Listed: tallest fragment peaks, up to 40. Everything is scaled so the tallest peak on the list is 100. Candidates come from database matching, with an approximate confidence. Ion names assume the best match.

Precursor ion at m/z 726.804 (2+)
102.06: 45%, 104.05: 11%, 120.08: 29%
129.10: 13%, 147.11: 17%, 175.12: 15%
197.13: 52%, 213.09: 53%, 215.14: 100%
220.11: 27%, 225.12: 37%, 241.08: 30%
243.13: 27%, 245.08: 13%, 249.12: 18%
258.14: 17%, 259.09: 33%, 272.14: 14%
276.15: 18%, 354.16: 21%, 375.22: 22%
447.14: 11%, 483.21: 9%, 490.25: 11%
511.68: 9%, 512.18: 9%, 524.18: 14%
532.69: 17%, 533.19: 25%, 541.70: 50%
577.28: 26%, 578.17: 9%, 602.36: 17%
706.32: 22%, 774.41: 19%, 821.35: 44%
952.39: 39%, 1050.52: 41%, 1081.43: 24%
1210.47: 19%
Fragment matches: 147.11: y1 +K | 276.15: y2 +E | 375.22: y3 +V | 490.25: y4 +D | 577.28: y5 +S | 706.32: y6 +E | 821.35: y7 +D | 952.39: y8 +M | 1081.43: y9 +E | 1210.47: y10 +E | 243.13: b2 +EL | 129.10: y1-H2O | 258.14: y2-H2O | 225.12: b2-H2O | 354.16: b3-H2O | 483.21: b4-H2O | 102.06: a1 | 215.14: a2 | 241.08: internal-EE-H2O | 245.08: internal-DE | 259.09: internal-EE | 447.14: internal-DESD | 104.05: immonium M
Possible sequences:
1. ELEEMDESDVEK [high, 99%]
Chemical formula: C58H93N13O28S
Explained intensity: 59%
Cleavages seen: 10 of 11
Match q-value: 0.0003
Precursor neutral mass: 1451.593 Da
Stretches of unproven order: E1-L2

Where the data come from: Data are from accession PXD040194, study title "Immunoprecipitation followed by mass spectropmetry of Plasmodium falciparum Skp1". Sample: Plasmodium falciparum 3D7. Proteolytic enzyme: trypsin. Fragmentation was carried out by HCD, with Q Exactive HF as the instrument.